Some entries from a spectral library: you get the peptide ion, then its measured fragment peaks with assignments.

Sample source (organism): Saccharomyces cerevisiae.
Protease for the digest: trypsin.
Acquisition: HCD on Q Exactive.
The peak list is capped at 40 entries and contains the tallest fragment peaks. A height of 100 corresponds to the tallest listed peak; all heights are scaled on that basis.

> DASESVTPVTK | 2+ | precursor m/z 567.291
84.082; 15% Imm-K-NH3 | 85.029; 29% | 86.097; 26% | 94.754; 10% | 110.072; 18% | 127.039; 17% | 129.068; 10% | 129.103; 16% y1-H2O+
130.796; 9% | 159.077; 38% a2+ | 175.119; 11% | 178.054; 14% | 187.072; 25% b2+ | 217.084; 15% | 226.158; 9% | 237.136; 27%
252.667; 9% | 256.096; 12% b3-H2O+ | 322.188; 100% | 323.699; 16% | 339.167; 11% | 383.242; 28% | 393.262; 17% | 421.255; 84%
439.267; 11% | 444.284; 30% y4+ | 454.194; 15% | 514.321; 11% | 516.106; 17% | 517.096; 24% | 545.328; 18% y5+ | 550.155; 13%
644.401; 11% y6+ | 646.391; 28% | 688.402; 12% | 731.430; 53% y7+ | 816.400; 15% | 860.486; 19% y8+ | 947.504; 29% y9+ | 970.499; 14%
Confidence: 99%

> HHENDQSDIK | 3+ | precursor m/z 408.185
86.097; 40% Imm-L/I | 87.056; 9% Imm-N | 88.040; 10% Imm-D | 101.071; 25% Imm-Q | 102.055; 11% Imm-E | 110.072; 24% Imm-H | 129.102; 100% y1-H2O+ | 130.086; 38% y1-NH3+
147.113; 87% y1+ | 237.098; 13% | 240.134; 9% | 242.186; 8% y2-H2O+ | 245.611; 12% | 258.098; 13% | 259.609; 28% b4++ | 260.197; 89% y2+
275.125; 48% b2+ | 308.117; 9% b5-H2O++ | 308.609; 28% b5-NH3++ | 317.123; 52% b5++ | 325.636; 25% | 372.639; 10% b6-NH3++ | 381.152; 14% b6++ | 386.154; 17% b3-H2O+
396.835; 13% | 399.249; 19% | 402.513; 10% p-NH3+++ | 404.169; 8% b3+ | 462.256; 36% y4+ | 465.159; 10% | 473.668; 10% b8-NH3++ | 518.212; 14% b4+
540.350; 8% | 558.361; 18% | 573.288; 18% y5-NH3+ | 590.318; 9% y5+ | 633.239; 22% b5+ | 650.262; 8% | 669.397; 10% | 686.419; 16%
Confidence: 99%

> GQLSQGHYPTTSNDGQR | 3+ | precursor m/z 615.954
129.066; 16% | 129.103; 21% | 152.034; 13% | 157.134; 33% | 169.061; 40% b2-NH3+ | 175.119; 17% y1+ | 185.129; 25% | 186.088; 81% b2+
197.129; 19% | 215.140; 23% | 228.134; 12% | 234.144; 13% | 299.170; 12% b3+ | 339.202; 12% | 357.212; 31% | 360.199; 22% y3+
410.176; 12% SQGH internal | 467.262; 12% | 470.295; 14% | 523.747; 21% | 573.243; 22% | 584.841; 19% | 597.323; 14% | 598.344; 14%
599.337; 14% | 666.795; 13% y12++ | 676.298; 22% y6+ | 686.328; 19% b13++ | 741.324; 17% | 743.344; 23% | 744.330; 17% | 774.344; 47% y14++
777.345; 16% y7+ | 804.365; 20% | 822.378; 17% y15-NH3++ | 830.887; 48% y15++ | 933.404; 30% | 975.450; 100% y9+ | 1046.493; 31% | 1138.508; 22% y10+
Confidence: 99%